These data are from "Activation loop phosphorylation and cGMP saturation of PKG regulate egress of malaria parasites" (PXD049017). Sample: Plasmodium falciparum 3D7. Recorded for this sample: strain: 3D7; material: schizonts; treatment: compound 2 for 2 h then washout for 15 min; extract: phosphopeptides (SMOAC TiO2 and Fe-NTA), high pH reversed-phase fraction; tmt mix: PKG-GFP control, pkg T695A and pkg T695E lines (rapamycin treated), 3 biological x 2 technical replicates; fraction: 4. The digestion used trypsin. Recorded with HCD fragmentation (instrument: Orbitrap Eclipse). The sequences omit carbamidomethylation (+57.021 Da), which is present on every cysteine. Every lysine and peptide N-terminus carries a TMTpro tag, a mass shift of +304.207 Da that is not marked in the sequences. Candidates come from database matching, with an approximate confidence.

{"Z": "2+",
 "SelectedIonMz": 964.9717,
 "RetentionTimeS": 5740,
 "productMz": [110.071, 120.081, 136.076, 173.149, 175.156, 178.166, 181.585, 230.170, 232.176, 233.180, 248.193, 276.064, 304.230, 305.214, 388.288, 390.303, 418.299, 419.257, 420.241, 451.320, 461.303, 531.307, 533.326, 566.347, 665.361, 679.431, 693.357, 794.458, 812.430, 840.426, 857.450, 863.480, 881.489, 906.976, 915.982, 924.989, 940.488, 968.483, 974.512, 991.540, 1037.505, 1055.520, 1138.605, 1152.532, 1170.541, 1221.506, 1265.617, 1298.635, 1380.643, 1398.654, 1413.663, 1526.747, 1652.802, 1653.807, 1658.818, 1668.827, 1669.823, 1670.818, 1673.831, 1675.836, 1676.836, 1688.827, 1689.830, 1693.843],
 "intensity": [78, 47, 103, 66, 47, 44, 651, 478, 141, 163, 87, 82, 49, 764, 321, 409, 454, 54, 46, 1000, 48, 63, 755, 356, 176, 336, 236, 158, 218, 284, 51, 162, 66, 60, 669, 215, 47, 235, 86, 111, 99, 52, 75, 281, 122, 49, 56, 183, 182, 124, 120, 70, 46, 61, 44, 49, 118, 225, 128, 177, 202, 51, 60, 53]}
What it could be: {"IDCFQS[+79.9663]DIDK": "very strong"}
Monoisotopic mass: 1927.9248 Da
Precursor mass error: +2.1 ppm
Cleavages seen: 9 of 9
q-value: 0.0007
Protein's organism: Plasmodium falciparum
Precursor neutral mass: 1927.929 Da
Explained peaks: 120.081 (immonium F), 276.064 (internal DC), 305.214 (cleaved tag), 390.303 (a(1)+), 418.299 (b(1)+), 451.320 (y(1)+), 533.326 (b(2)+), 566.347 (y(2)+), 665.361 (a(3)+), 679.431 (y(3)+), 693.357 (b(3)+), 794.458 (y(4)+), 812.430 (a(4)+), 840.426 (b(4)+), 863.480 (y(5)-H3PO4+), 915.982 (p-H3PO4++), 940.488 (a(5)+), 968.483 (b(5)+), 991.540 (y(6)-H3PO4+), 1037.505 (b(6)-H3PO4+), 1138.605 (y(7)-H3PO4+), 1152.532 (b(7)-H3PO4+), 1265.617 (b(8)-H3PO4+), 1298.635 (y(8)-H3PO4+), 1380.643 (b(9)-H3PO4+), 1413.663 (y(9)-H3PO4+)